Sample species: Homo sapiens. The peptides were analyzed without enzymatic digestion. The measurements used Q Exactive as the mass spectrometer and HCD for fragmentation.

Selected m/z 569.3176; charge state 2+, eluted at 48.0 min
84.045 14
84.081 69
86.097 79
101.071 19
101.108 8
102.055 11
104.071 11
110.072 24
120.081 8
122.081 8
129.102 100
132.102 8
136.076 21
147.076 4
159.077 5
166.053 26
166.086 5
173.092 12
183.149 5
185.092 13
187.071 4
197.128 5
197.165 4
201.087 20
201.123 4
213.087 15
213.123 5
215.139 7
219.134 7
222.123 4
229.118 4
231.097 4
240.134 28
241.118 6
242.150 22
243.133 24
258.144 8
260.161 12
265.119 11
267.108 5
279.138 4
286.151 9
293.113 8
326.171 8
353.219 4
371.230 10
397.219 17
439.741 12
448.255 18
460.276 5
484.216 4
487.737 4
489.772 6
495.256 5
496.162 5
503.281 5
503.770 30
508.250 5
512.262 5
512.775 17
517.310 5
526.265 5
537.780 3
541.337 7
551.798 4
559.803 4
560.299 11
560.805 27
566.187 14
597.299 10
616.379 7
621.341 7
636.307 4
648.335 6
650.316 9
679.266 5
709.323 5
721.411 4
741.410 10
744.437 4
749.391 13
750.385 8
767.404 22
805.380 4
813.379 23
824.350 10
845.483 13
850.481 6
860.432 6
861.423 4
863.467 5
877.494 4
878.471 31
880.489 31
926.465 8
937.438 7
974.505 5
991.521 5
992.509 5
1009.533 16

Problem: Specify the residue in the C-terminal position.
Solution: Leucine or isoleucine (L/I)

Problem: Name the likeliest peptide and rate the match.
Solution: {"KELGLAEHQL": "99%"}

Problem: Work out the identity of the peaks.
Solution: 132.10 y1, 260.16 y2, 397.22 y3, 526.27 y4, 597.30 y5, 767.40 y7, 880.49 y8, 1009.53 y9, 258.14 b2, 371.23 b3, 541.34 b5, 741.41 b7, 878.47 b8, 439.74 b8(2+), 503.77 b9(2+), 242.15 y2-H2O, 243.13 y2-NH3, 508.25 y4-H2O, 749.39 y7-H2O, 750.39 y7-NH3, 863.47 y8-NH3, 991.52 y9-H2O, 992.51 y9-NH3, 240.13 b2-H2O, 241.12 b2-NH3, 353.22 b3-H2O, 495.26 b9-NH3(2+), 101.11 a1, 850.48 a8, 560.81 precursor-NH3(2+), 84.05 imm E-H2O, 84.08 imm K-NH3, 86.10 imm L/I, 101.07 imm Q, 102.06 imm E, 110.07 imm H

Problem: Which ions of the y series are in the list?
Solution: y1, y2, y3, y4, y5, y7, y8 and y9.